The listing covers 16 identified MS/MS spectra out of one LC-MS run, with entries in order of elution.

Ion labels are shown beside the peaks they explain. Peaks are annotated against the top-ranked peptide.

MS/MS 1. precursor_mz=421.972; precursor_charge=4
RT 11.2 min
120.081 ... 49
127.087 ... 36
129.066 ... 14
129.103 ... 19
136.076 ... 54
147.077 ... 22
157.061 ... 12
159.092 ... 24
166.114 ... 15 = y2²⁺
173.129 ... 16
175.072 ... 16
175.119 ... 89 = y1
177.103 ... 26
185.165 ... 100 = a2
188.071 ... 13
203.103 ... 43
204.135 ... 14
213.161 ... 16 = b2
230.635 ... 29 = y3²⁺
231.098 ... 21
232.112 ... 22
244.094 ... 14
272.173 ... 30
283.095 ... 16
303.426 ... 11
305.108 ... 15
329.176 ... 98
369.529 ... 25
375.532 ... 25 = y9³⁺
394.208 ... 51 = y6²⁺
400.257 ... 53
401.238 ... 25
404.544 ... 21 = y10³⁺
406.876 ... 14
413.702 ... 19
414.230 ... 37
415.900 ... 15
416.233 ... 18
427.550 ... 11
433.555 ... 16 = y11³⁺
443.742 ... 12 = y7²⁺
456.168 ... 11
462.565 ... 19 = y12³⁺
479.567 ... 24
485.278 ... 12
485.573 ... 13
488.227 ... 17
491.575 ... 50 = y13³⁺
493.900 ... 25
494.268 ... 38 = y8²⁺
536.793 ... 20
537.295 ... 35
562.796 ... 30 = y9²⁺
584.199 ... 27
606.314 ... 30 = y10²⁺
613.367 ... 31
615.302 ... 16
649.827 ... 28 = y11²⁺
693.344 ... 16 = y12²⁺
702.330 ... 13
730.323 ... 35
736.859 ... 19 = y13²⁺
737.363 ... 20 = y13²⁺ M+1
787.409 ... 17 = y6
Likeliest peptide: LVSSSSHTVPTEERR (confidence 0.99)
Modified residues: none | Share of listed intensity explained: 37%

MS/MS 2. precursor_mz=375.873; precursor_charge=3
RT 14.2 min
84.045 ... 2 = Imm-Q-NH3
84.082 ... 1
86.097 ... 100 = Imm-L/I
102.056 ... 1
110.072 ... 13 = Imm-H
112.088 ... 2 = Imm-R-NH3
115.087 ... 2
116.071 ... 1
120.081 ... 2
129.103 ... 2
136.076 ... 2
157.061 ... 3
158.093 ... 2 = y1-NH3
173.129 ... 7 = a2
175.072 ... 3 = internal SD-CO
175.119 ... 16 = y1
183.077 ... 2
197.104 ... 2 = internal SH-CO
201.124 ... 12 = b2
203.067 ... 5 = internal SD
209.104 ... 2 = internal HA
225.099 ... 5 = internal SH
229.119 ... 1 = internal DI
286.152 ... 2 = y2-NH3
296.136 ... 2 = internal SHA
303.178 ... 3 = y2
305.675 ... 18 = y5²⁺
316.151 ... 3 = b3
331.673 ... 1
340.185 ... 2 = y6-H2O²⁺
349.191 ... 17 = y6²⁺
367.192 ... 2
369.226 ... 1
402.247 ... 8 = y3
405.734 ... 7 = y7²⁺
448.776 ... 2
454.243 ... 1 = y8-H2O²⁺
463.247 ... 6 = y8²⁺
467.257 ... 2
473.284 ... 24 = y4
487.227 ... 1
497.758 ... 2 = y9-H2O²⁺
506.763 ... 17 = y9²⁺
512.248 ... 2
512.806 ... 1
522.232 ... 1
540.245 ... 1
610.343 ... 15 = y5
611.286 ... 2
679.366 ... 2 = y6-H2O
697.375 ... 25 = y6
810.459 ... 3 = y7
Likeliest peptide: ISDISHAVQR (confidence 0.99)
Modified residues: none | Share of listed intensity explained: 91%

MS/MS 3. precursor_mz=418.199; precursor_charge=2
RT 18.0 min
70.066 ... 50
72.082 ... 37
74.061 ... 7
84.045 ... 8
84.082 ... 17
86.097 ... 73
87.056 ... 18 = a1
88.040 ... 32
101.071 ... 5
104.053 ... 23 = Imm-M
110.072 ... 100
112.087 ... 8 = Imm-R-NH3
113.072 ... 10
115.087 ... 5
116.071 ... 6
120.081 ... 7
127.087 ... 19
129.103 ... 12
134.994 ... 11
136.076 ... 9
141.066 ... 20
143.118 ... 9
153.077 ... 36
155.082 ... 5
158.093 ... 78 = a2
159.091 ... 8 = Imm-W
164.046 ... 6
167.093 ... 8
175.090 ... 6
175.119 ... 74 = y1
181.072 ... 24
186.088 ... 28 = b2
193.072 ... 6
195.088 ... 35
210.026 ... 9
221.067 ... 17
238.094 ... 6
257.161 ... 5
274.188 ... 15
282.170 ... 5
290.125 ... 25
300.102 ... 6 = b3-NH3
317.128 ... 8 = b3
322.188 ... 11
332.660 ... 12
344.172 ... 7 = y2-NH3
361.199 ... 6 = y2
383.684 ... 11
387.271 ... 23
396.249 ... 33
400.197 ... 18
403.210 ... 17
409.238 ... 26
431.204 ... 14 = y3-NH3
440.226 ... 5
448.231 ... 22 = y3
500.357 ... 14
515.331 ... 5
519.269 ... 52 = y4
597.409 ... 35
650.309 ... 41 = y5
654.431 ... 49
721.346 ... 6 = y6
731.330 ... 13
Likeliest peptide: NAMASWR (confidence 0.99)
Modified residues: none | Share of listed intensity explained: 30%

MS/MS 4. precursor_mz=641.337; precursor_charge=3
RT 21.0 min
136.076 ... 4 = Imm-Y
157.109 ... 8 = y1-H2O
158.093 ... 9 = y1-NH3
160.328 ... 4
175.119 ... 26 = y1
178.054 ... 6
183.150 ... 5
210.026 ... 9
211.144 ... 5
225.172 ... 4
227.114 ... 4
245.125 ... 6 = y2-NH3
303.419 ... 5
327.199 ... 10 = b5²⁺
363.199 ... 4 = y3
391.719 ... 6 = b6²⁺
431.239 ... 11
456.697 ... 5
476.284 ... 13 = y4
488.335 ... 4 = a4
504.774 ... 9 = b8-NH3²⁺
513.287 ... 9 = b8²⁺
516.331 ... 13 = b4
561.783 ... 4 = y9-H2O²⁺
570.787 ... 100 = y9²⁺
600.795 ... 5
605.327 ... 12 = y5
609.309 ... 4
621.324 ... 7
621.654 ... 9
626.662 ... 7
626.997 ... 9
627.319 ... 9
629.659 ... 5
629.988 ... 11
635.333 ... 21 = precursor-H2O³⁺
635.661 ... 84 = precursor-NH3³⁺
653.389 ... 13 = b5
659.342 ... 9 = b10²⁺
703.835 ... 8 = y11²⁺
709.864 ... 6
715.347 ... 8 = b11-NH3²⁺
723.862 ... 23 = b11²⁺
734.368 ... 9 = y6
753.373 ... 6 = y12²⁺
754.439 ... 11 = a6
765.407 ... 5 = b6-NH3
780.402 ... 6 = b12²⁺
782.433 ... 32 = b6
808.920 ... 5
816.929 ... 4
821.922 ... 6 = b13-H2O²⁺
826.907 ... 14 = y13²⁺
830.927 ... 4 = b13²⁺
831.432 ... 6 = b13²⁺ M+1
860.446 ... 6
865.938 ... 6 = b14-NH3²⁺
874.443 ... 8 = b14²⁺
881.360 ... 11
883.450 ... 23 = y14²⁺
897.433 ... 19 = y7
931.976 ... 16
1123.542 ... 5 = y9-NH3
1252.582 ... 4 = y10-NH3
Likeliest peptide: RLFVHESRYEELTSR (confidence 0.99)
Modified residues: none | Share of listed intensity explained: 77%

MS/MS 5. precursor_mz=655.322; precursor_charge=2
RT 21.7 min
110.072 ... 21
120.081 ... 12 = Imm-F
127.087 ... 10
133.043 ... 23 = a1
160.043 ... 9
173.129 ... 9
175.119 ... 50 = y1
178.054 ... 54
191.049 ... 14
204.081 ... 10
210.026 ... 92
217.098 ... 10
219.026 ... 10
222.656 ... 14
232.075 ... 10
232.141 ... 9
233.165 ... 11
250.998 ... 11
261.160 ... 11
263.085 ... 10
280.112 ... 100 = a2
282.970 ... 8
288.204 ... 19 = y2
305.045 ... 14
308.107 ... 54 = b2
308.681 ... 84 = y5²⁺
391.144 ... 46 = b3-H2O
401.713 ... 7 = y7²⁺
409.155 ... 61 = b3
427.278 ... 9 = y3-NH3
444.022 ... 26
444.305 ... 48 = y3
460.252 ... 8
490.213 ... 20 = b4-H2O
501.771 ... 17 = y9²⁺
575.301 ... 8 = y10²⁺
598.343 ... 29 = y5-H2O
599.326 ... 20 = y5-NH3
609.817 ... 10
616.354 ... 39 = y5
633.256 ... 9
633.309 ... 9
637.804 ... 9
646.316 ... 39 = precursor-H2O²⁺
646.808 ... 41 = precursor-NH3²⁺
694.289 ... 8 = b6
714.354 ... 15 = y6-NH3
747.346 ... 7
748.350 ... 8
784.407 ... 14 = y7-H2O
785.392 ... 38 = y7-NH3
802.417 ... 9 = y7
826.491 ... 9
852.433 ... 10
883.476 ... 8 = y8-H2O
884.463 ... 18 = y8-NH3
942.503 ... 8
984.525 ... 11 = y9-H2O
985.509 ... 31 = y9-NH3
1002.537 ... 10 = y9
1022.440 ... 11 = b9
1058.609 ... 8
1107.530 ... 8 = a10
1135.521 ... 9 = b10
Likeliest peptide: C[Carbamidomethyl]FTVADGDRLR (confidence 0.99)
Modified residues: carbamidomethylation on C1 | Share of listed intensity explained: 67%

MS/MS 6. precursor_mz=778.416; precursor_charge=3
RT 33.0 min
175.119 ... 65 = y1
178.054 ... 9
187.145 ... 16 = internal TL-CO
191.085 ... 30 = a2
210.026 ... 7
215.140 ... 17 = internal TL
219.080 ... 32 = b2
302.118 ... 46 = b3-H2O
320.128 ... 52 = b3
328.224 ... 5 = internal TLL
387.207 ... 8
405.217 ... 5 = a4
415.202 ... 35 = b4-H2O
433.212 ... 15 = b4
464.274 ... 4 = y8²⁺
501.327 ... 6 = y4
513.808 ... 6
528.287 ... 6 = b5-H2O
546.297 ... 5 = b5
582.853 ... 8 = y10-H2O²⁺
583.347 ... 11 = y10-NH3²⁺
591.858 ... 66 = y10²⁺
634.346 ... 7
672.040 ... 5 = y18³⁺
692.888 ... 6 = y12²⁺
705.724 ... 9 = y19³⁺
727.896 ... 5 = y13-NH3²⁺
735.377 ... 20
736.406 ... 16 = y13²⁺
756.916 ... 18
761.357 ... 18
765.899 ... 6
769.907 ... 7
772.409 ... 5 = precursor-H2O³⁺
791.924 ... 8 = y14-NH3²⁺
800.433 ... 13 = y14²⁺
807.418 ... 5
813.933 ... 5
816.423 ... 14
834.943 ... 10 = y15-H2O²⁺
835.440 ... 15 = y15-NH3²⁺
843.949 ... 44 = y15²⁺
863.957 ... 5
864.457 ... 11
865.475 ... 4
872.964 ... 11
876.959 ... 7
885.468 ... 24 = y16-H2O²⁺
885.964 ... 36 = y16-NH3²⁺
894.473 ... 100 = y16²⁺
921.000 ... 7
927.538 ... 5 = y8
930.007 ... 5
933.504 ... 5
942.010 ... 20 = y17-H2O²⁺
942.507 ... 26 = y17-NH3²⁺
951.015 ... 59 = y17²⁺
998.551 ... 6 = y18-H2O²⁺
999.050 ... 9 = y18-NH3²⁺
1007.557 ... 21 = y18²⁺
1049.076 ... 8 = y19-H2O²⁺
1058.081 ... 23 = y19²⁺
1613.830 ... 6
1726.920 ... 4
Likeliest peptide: SMTLLTSQSSDVRPLSEGIRR (confidence 0.99)
Modified residues: none | Share of listed intensity explained: 82%

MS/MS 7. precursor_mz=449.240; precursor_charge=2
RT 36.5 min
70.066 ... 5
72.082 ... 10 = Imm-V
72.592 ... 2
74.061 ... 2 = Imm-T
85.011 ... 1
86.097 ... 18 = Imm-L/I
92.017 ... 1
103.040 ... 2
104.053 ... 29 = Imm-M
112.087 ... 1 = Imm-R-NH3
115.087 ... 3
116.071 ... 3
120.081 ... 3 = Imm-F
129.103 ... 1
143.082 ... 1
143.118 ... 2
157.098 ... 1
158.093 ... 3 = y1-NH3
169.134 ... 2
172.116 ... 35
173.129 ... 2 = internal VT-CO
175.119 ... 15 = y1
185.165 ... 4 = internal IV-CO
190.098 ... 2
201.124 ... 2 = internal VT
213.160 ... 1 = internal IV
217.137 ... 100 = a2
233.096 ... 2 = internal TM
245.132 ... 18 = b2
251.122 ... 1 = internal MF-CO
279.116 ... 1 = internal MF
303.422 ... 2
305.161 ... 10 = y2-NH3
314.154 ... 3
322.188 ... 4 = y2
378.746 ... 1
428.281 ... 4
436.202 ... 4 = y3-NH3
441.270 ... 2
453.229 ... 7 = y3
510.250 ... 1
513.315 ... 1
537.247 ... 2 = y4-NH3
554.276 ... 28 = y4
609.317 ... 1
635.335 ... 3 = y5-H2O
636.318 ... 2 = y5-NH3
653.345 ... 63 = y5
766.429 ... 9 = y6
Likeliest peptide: MIVTMFR (confidence 0.99)
Modified residues: none | Share of listed intensity explained: 82%

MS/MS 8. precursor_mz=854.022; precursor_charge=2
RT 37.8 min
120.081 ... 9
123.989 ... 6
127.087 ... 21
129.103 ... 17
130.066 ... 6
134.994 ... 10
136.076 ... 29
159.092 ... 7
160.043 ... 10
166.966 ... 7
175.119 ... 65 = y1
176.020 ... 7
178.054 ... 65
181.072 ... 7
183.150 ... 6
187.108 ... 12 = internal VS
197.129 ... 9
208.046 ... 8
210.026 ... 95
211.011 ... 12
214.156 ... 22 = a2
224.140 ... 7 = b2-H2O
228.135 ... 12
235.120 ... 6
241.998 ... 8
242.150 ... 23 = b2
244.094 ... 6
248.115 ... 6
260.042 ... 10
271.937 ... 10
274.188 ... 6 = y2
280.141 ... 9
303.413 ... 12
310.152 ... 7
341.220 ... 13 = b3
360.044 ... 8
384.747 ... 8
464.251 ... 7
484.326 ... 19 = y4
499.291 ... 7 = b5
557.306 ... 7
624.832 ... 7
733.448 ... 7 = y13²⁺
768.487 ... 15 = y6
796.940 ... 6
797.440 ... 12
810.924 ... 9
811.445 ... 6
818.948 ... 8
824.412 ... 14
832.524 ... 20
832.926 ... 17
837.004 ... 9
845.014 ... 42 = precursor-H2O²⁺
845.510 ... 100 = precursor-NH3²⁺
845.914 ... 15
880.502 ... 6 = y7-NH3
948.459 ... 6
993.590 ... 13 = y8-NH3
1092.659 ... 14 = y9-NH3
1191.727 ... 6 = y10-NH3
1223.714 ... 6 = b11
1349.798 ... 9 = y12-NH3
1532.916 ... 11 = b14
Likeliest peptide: QLVSAVVLEQRPLVR (confidence 0.99)
Modified residues: none | Share of listed intensity explained: 41%

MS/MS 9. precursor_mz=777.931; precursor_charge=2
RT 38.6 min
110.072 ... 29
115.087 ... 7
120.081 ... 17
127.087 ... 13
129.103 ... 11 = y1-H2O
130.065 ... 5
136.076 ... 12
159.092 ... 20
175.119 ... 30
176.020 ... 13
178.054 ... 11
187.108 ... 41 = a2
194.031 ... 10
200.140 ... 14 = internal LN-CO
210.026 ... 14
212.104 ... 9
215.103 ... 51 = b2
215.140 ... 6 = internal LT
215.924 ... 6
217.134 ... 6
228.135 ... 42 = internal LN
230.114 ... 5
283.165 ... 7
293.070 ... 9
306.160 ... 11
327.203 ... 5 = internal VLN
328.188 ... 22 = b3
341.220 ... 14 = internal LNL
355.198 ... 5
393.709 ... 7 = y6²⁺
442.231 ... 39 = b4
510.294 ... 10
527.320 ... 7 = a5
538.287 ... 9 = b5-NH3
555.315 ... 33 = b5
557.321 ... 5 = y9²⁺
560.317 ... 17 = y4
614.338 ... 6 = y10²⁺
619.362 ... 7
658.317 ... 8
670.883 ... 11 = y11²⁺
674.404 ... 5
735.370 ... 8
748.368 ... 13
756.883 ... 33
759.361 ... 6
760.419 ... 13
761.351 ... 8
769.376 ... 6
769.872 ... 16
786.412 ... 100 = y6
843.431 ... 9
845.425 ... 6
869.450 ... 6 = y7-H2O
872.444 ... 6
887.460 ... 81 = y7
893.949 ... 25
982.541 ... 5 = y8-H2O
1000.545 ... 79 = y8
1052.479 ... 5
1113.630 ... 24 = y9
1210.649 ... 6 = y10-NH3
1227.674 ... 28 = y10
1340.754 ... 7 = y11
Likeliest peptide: DVLNLLTPEQREK (confidence 0.99)
Modified residues: none | Share of listed intensity explained: 62%

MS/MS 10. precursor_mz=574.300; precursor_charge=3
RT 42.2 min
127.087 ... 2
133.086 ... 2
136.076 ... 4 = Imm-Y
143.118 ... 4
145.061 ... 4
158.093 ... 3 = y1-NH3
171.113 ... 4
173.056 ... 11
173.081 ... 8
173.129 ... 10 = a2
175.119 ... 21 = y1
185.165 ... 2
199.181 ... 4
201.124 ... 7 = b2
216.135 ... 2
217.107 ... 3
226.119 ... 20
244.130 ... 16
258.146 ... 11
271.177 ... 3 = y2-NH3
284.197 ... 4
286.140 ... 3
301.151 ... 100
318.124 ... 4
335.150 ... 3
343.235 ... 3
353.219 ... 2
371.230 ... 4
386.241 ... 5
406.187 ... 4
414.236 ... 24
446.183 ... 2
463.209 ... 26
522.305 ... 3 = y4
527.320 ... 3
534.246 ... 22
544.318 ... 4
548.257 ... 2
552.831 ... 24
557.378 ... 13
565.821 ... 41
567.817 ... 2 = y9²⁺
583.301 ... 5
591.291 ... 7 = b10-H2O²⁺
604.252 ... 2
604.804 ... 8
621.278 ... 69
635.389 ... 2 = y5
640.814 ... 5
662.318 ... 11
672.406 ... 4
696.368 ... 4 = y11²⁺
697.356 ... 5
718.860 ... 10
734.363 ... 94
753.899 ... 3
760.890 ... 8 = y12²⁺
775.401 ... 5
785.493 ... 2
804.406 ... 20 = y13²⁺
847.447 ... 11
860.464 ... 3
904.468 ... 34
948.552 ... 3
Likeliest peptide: LSEQEERDVLAYIR (confidence 0.90)
Modified residues: none | Share of listed intensity explained: 13%

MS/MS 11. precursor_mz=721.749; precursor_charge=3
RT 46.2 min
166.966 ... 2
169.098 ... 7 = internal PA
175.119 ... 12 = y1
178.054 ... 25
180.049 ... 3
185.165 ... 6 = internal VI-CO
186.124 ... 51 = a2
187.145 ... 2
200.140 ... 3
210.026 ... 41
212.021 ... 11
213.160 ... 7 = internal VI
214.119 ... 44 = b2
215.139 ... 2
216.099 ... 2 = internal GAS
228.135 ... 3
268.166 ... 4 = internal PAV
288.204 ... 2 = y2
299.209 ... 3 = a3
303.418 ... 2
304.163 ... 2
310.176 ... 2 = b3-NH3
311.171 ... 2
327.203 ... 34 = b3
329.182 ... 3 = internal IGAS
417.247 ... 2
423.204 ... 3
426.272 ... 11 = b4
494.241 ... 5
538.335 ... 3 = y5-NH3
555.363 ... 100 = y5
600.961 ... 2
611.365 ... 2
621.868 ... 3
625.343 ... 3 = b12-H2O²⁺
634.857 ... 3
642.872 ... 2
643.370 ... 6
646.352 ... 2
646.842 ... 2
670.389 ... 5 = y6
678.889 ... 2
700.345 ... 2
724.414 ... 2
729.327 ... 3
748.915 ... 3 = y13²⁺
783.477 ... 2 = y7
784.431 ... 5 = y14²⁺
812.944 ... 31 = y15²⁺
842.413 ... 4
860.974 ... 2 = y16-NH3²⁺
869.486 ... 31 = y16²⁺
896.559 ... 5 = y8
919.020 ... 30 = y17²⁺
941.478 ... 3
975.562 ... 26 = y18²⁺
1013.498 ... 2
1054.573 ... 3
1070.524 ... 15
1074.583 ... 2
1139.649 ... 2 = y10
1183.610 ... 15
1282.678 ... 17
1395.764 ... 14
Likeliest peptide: NVIVIGASNRQDLIDPAVLR (confidence 0.99)
Modified residues: none | Share of listed intensity explained: 67%

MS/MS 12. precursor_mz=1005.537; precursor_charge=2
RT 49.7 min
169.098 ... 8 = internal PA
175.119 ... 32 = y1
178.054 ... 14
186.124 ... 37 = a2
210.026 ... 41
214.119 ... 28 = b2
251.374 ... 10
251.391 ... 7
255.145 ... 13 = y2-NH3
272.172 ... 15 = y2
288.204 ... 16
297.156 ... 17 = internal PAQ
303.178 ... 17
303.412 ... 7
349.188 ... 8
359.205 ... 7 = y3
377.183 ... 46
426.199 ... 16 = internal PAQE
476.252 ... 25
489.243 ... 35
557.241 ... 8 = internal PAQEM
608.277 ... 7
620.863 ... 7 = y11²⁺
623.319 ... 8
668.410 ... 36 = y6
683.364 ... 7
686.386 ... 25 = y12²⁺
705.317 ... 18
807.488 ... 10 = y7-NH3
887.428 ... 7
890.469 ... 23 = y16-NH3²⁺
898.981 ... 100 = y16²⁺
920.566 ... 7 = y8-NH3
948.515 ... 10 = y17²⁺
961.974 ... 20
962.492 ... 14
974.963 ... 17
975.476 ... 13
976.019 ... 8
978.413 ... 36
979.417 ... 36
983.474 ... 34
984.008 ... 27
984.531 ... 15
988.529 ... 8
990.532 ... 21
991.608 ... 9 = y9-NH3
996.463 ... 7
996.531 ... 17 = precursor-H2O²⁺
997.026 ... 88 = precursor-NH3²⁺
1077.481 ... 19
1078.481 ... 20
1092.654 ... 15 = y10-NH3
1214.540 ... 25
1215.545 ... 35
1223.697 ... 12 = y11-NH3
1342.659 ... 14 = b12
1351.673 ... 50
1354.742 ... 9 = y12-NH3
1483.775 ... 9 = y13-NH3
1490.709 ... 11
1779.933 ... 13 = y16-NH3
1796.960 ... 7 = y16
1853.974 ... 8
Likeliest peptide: NVPAQEMMTALRPVLSPR (confidence 0.90)
Modified residues: none | Share of listed intensity explained: 46%

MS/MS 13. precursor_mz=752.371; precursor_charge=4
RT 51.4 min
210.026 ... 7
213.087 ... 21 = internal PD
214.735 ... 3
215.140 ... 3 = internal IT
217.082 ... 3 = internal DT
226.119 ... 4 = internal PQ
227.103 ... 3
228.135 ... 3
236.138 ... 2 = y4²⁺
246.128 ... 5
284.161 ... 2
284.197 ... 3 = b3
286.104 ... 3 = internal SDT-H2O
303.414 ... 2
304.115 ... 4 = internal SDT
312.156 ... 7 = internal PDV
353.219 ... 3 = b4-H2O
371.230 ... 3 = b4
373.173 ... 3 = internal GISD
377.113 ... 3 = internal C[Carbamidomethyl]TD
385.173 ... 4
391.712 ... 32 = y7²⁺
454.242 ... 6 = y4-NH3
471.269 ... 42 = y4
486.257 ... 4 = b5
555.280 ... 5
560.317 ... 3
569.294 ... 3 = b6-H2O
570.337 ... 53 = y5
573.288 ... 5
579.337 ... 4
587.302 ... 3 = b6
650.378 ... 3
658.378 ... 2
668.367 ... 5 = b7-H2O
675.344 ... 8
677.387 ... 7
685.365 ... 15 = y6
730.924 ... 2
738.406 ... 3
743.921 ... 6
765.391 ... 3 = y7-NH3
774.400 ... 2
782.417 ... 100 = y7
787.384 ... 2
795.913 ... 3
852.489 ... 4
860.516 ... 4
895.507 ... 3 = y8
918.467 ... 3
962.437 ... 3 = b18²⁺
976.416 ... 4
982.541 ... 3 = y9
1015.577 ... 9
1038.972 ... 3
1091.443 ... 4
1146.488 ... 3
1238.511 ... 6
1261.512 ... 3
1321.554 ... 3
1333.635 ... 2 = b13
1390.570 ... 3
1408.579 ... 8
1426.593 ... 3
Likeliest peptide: LGISDTVFDGDGRITC[Carbamidomethyl]TDTSLPDVPQAR (confidence 0.90)
Modified residues: carbamidomethylation on C16 | Share of listed intensity explained: 70%

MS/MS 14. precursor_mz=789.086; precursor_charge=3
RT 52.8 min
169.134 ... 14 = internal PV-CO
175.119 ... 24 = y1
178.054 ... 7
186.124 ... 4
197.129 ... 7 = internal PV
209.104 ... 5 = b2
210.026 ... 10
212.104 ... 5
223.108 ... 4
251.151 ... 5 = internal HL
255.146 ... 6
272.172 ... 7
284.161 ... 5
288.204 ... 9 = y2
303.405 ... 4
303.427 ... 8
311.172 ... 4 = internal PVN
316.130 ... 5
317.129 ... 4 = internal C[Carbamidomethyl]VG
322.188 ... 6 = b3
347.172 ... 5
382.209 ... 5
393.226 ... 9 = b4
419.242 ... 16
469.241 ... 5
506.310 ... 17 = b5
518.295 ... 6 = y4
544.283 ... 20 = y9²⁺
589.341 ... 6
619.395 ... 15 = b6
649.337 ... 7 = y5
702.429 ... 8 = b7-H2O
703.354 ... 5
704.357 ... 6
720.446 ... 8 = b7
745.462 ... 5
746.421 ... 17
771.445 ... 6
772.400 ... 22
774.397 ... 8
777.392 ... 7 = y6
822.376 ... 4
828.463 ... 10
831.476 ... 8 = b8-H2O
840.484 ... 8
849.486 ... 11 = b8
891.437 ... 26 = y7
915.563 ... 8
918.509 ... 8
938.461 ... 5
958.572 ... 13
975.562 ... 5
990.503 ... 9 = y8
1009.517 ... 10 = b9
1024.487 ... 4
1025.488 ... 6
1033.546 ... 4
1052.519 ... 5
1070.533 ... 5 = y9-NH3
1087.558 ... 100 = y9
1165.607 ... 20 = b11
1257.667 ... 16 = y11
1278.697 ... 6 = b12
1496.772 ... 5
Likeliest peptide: AHLAILTEC[Carbamidomethyl]VGLPVNQMTELR (confidence 0.99)
Modified residues: carbamidomethylation on C9 | Share of listed intensity explained: 60%

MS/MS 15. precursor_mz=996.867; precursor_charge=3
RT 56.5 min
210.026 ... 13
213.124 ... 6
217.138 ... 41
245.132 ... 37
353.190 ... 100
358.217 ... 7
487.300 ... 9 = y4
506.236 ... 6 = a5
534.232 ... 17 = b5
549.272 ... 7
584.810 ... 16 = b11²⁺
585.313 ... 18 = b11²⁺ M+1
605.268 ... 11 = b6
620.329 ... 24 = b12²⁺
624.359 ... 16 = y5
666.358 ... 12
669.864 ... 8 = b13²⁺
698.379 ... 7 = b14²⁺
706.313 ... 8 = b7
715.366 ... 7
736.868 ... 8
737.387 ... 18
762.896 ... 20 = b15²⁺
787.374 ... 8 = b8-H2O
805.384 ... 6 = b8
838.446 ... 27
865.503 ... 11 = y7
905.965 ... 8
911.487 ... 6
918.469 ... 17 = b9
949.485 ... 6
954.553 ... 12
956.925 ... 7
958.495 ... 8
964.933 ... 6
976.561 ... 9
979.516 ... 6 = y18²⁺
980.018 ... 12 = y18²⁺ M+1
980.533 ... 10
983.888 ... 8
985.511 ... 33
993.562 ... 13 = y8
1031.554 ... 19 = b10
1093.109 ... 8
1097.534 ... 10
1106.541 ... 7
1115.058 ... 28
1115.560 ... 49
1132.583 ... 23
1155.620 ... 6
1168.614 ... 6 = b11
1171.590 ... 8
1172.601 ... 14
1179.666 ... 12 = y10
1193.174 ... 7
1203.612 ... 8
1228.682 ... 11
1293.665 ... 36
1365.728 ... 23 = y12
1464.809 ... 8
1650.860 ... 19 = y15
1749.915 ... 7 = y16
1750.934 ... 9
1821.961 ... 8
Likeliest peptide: [Gln->pyro-Glu]-QGVEHATVLLHAVGEVGESVQQIHNVVR (confidence 0.99)
Modified residues: cyclisation to pyroglutamate on the N-terminus | Share of listed intensity explained: 33%

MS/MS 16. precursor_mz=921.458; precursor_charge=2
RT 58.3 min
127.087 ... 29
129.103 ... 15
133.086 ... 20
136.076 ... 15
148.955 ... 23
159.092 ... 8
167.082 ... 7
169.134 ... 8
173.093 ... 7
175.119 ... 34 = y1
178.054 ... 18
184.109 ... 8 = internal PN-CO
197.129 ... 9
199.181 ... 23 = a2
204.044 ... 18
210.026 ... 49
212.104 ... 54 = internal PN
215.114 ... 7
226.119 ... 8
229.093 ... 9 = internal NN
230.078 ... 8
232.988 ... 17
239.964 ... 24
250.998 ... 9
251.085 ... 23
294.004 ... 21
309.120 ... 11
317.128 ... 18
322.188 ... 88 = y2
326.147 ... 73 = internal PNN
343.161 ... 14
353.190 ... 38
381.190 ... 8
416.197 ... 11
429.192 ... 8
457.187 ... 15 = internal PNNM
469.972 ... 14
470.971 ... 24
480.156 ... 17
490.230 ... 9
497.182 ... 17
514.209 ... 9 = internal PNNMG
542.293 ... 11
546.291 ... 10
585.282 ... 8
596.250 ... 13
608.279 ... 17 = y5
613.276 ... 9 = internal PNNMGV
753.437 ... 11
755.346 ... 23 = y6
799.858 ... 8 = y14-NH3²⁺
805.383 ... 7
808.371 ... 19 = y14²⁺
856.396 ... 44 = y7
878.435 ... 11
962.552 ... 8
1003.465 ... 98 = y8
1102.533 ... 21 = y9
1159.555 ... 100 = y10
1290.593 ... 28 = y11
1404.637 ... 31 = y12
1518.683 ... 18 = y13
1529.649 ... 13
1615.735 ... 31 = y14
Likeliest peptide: LIPNNMGVFTFNGDFR (confidence 0.99)
Modified residues: none | Share of listed intensity explained: 55%

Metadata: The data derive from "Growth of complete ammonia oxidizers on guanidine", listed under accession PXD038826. Sample source (organism): Candidatus Nitrospira inopinata. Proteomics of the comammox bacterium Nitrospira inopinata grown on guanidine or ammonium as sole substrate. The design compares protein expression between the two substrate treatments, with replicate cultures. Protein digestion was performed with trypsin. MS instrument: Q Exactive HF | fragmentation: HCD.